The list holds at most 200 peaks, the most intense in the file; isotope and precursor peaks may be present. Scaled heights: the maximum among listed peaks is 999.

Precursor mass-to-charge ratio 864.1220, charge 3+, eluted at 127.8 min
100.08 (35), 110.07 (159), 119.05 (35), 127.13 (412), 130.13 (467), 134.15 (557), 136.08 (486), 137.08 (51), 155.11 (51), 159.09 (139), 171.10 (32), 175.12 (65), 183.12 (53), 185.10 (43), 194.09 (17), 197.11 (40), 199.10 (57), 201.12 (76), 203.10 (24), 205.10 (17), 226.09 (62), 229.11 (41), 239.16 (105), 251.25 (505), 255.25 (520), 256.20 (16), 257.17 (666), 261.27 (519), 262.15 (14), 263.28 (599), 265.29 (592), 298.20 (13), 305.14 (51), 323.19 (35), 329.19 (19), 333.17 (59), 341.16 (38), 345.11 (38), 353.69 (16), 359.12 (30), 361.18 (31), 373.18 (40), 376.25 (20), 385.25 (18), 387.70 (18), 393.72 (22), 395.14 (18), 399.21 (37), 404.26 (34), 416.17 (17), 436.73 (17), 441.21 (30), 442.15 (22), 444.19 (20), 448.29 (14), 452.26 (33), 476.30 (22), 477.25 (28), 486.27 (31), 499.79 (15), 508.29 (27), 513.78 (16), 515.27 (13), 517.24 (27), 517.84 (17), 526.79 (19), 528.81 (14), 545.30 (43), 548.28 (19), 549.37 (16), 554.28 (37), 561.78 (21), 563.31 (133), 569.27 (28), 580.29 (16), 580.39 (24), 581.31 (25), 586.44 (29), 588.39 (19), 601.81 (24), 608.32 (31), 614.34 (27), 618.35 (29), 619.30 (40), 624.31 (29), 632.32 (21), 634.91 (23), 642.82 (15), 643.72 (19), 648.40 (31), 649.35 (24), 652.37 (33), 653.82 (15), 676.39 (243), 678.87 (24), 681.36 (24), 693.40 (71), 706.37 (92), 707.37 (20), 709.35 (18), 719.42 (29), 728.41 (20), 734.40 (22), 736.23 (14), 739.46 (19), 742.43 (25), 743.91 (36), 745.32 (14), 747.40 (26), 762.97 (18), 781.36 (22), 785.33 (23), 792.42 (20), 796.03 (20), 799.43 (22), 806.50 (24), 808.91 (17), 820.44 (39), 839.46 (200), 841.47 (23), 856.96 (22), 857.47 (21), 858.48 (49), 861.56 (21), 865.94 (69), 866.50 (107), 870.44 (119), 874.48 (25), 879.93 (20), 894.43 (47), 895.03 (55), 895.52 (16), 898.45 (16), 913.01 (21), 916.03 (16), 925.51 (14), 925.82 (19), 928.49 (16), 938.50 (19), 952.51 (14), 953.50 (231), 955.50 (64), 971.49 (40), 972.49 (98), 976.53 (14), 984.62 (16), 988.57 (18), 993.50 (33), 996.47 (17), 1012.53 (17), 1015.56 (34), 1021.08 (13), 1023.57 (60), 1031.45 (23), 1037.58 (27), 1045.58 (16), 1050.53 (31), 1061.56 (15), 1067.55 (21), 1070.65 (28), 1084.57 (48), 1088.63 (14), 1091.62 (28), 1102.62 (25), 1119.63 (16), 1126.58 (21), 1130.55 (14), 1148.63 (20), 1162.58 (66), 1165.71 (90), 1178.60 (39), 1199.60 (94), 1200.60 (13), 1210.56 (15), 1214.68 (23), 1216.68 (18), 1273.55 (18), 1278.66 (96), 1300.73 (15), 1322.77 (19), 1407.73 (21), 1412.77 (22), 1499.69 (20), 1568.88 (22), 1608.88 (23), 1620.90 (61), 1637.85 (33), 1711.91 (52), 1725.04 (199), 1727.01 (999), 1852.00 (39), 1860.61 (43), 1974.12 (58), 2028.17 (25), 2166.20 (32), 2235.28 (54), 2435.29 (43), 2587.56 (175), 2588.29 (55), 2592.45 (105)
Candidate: (tmtpro)-NGSIYNPEVLDITEQTLHSR
Confidence in the match: 0.99
Competing matches: none close
PTMs: a TMTpro tag on the N-terminus
Cleavage: one end was not made by the enzyme
Assigned peaks:
175.12: y1
262.15: y2
399.21: y3
870.44: y7
971.49: y8
1084.57: y9
1199.60: y10
1637.85: y14
563.31: b3
676.39: b4
839.46: b5
953.50: b6
1278.66: b9
1067.55: y9-NH3
545.30: b3-H2O
1162.58: b8-NH3
448.29: a2
648.40: a4
554.28: internal PEVLD
110.07: imm(H)
136.08: imm(Y)
127.13: reporter
130.13: reporter
134.15: reporter
137.08: imm(Y) M+1
1200.60: y10 M+1

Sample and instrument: The sample is from Cricetulus griseus. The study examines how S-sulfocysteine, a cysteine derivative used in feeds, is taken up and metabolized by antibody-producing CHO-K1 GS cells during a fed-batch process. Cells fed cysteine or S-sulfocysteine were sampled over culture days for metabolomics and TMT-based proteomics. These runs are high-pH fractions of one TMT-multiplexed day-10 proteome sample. Recorded for this sample: run type: fraction series; strain: CHO-K1 GS; material: cells; extract: tryptic peptides, high pH reversed-phase fraction; fraction: fraction 3. Enzyme: trypsin. Source instrument: timsTOF Pro.